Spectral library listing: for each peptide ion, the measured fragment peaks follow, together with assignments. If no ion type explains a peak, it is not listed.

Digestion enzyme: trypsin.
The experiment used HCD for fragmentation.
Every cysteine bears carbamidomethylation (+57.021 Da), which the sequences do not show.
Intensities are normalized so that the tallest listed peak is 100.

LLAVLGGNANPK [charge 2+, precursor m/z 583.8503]
84.082	14	imm K-17
86.097	100	imm L/I
87.056	4	imm N
129.102	15	y1-18
130.087	9	y1-17
143.118	14	AV-28 internal
147.113	19	y1
157.134	3	LA-28 internal
171.113	11	AV internal
185.129	5	LA internal
185.165	5	VL-28 internal
199.181	52	a2
212.103	4	NP internal
213.160	2	VL internal
226.155	4	y2-18
227.176	54	b2
229.094	3	GGN internal
244.166	17	y2
284.197	11	LAV internal
298.213	37	b3
300.130	4	NAN internal
341.182	4	y3-17
358.209	6	y3
369.286	9	a4
397.281	7	b4
429.247	3	y4
600.310	5	y6
657.332	34	y7
753.383	2	y8-17
770.416	30	y8
869.483	9	y9
940.519	18	y10
Certainty: 99%

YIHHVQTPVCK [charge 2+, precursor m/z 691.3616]
101.072	8	imm Q
110.072	82	imm H
129.102	48	y1-18
130.087	27	y1-17
133.044	24	imm C(cam)
136.076	46	imm Y
147.113	53	y1
169.134	15	PV-28 internal
197.128	10	PV internal
237.135	13	HV internal
249.160	20	a2
275.126	28	HH internal
289.134	10	y2-18
290.115	9	y2-17
307.144	100	y2
357.163	9	PVC internal
374.194	13	HHV internal
396.205	20	b3-18
414.216	46	b3
484.750	16	y8^2
503.266	35	y4
523.282	16	a4
551.276	15	b4
553.283	62	y9^2
604.314	22	y5
650.344	22	b5
715.341	10	y6-17
732.374	20	y6
778.395	11	b6
831.434	31	y7
861.438	18	b7-18
879.442	12	b7
968.499	30	y8
1075.567	14	b9
Certainty: 99%

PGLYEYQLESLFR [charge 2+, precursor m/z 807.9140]
120.081	45	imm F
127.087	13	a2
136.076	54	imm Y
143.118	4	GL-28 internal
155.082	100	b2
158.092	4	y1-17
171.113	4	GL internal
173.129	4	SL-28 internal
175.119	24	y1
201.124	5	SL internal
215.140	6	LE-28 internal
240.171	13	a3
242.150	7	QL internal
243.135	4	LE internal
249.160	12	LY-28 internal
265.119	6	YE-28 internal
268.166	75	b3
277.155	13	LY internal
292.129	6	YQ internal
293.112	15	YE internal
305.161	6	y2-17
322.188	7	y2
334.178	4	GLY internal
403.235	27	a4
431.230	14	b4
435.273	4	y3
456.177	4	YEY internal
463.222	4	GLYE internal
522.306	26	y4
532.278	10	a5
542.260	5	b5-18
560.273	18	b5
651.348	25	y5
695.340	5	a6
723.335	5	b6
764.432	36	y6
851.403	4	b7
874.478	6	y7-18
875.462	9	y7-17
892.490	35	y7
1055.555	69	y8
1166.578	6	y9-18
1184.597	60	y9
1347.662	64	y10
1460.736	13	y11
1517.759	25	y12
Certainty: 99%

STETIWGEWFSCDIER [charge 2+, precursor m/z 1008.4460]
159.092	11	imm W
161.092	6	a2
171.077	8	b2-18
175.119	19	y1
187.072	3	GE internal
187.145	4	TI-28 internal
189.087	13	b2
197.129	3	TI-18 internal
213.087	15	TE-18 internal
215.139	2	TI internal
231.098	8	TE internal
243.134	2	IE internal
300.119	15	b3-18
304.162	2	y2
314.135	7	TET-18 internal
318.131	8	b3
332.147	3	TET internal
363.097	4	SCD internal
373.148	8	WGE internal
401.167	54	b4-18
417.246	18	y3
419.178	29	b4
504.268	6	a5
514.252	21	b5-18
530.263	3	ETIW internal
532.269	9	b5
692.300	10	y5
700.328	3	b6-18
718.343	4	b6
742.814	3	y11^2
762.313	2	y6-17
779.334	23	y6
926.403	28	y7
1095.451	2	y8-17
1112.483	35	y8
1241.533	13	y9
1298.551	83	y10
1467.623	3	y11-17
1484.627	100	b12
1597.720	9	y12
Certainty: 99%

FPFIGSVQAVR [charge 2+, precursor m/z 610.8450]
86.097	77	imm L/I
101.072	6	imm Q
120.081	100	imm F
143.118	3	IG-28 internal
158.093	4	y1-17
171.113	3	IG internal
175.119	27	y1
187.108	3	SV internal
217.134	76	a2
226.118	3	GSV-18 internal
228.134	2	VQ internal
233.165	13	FI-28 internal
240.135	2	IGS-18 internal
244.131	3	GSV internal
245.129	75	b2
257.161	2	y2-17
258.145	4	IGS internal
261.159	3	FI internal
274.188	6	y2
345.225	4	y3
358.214	8	PFI internal
374.186	2	b3-18
392.197	19	b3
473.286	5	y4
477.285	6	a4
505.283	3	b4
528.301	2	y10-18^2
537.308	13	y10^2
572.354	7	y5
659.385	11	y6
699.383	2	y7-17
716.405	92	y7
829.490	57	y8
976.557	49	y9
1073.611	7	y10
Certainty: 99%